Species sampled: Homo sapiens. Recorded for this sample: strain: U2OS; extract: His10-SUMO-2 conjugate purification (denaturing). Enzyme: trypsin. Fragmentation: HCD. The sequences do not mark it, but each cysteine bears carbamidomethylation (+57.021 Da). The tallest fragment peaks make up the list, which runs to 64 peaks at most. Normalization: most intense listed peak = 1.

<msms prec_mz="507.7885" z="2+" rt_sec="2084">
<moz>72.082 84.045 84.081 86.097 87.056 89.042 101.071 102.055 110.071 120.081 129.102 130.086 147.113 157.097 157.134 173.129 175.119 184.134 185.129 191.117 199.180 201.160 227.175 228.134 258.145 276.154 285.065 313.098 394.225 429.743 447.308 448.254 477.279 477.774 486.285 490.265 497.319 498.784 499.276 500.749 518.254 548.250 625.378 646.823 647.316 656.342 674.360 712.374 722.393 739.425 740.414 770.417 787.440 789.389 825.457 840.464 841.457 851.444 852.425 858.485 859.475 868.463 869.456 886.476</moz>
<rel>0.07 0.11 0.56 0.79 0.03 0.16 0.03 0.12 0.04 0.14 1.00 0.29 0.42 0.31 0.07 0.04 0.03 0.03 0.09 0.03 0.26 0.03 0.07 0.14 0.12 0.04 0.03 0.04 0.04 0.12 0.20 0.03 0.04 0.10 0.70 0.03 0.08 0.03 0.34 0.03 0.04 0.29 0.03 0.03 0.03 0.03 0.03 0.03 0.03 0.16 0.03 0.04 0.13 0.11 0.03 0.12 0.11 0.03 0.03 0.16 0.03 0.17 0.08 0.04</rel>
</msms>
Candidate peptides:
  [Carbamyl]-LALRAGNEK: 0.99
Modifications: carbamylation on the N-terminus
Precursor mass error: +0.6 ppm
Residues whose order the peaks leave open: A5-G6
Ions assigned:
147.113: y1
276.154: y2
518.254: y5
674.360: y6
787.440: y7
394.225: y7^2
858.485: y8
429.743: y8^2
157.097: b1
228.134: b2
497.319: b4
625.378: b6
739.425: b7
868.463: b8
130.086: y1-NH3
258.145: y2-H2O
656.342: y6-H2O
770.417: y7-NH3
840.464: y8-H2O
841.457: y8-NH3
722.393: b7-NH3
851.444: b8-NH3
129.102: a1
498.784: prec-H2O^2
499.276: prec-NH3^2
157.134: internal AL-CO
185.129: internal AL
84.045: imm E-H2O
84.081: imm K-NH3
86.097: imm L/I
87.056: imm N
102.055: imm E